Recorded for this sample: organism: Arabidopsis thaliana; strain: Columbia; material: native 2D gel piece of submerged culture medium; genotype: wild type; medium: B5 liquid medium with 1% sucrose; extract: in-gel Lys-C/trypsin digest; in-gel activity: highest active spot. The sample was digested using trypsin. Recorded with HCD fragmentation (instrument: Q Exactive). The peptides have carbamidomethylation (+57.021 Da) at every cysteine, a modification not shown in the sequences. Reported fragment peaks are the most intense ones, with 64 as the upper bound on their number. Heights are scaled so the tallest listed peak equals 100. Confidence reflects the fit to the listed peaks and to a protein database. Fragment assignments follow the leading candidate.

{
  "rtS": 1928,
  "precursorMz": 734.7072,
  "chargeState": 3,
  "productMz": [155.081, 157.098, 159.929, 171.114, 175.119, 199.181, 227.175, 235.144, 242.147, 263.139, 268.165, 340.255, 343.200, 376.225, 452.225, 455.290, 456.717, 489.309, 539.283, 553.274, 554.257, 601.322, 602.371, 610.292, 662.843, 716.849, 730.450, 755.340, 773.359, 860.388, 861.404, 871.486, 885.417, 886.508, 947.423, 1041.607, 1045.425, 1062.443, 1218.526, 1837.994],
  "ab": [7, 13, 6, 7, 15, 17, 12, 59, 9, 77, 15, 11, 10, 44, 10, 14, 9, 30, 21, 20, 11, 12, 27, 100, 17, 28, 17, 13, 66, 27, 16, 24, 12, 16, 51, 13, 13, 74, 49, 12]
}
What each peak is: y1 at 175.119 | y3 at 452.225 | y4 at 553.274 | y5 at 610.292 | y6 at 773.359 | y7 at 860.388 | y8 at 947.423 | y9 at 1062.443 | y11 at 1218.526 | b2 at 263.139 | b3 at 376.225 | b4 at 489.309 | b8 at 871.486 | b10 at 1041.607 | y6-H2O at 755.340 | y9-NH3 at 1045.425 | a2 at 235.144 | internal PG at 155.081 | internal GV at 157.098 | internal GI at 171.114 | internal LI-CO at 199.181 | internal LI at 227.175 | internal PGI at 268.165 | internal LILD at 455.290 | internal PGIGVD at 539.283
Proposed sequence: YVLILDPGIGVDSSYGTYNR (prob. 0.99)
Modifications: none | Intensity explained: 79% | Bond coverage: 14 of 19 | Order not shown by the fragments: Y1-V2, L5-G8, Y18-N19